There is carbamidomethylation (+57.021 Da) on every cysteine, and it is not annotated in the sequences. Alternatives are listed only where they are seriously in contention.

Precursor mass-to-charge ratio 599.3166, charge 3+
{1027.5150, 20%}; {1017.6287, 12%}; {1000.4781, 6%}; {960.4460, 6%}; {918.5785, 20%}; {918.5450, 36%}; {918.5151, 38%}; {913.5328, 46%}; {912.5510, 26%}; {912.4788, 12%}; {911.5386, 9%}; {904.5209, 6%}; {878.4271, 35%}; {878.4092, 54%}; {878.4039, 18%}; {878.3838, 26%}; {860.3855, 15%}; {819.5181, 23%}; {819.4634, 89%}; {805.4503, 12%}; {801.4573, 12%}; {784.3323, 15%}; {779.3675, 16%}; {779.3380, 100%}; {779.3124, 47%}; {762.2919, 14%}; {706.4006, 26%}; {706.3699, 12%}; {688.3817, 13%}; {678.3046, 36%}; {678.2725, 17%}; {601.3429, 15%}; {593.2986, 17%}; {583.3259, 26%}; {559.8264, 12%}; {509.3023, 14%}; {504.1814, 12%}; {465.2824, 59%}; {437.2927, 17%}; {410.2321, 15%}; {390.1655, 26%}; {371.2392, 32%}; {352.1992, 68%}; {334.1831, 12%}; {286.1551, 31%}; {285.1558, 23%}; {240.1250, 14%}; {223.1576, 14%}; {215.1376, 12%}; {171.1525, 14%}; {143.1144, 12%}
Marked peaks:
779.3380  y6
390.1655  y6^2
878.4039  y7 +V
215.1376  b2 +LT
352.1992  b3 +H
465.2824  b4 +I
706.4006  b7 +PSG
819.4634  b8 +I
410.2321  b8^2
918.5450  b9 +V
1017.6287  b10 +V
509.3023  b10^2
559.8264  b11^2 +T
860.3855  y7-18
960.4460  y8-17
334.1831  b3-18
688.3817  b7-18
801.4573  b8-18
Peptide: LTHIPSGIVVTCQNEK (almost certain, 99%)
Modified residues: only the fixed ones; Molecular formula: C77H130N22O25S; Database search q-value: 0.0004; Measured neutral mass: 1794.928 Da; Residues the ladder does not order: L1-T2, P5-G7, C12-K16

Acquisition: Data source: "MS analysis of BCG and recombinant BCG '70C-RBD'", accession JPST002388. Recorded for this sample: organism: Mycobacterium bovis BCG; medium: Sauton medium; extract: SDS-PAGE gel band, in-gel trypsin digest. Enzymatic digestion was performed using trypsin. Source instrument: TripleTOF 5600.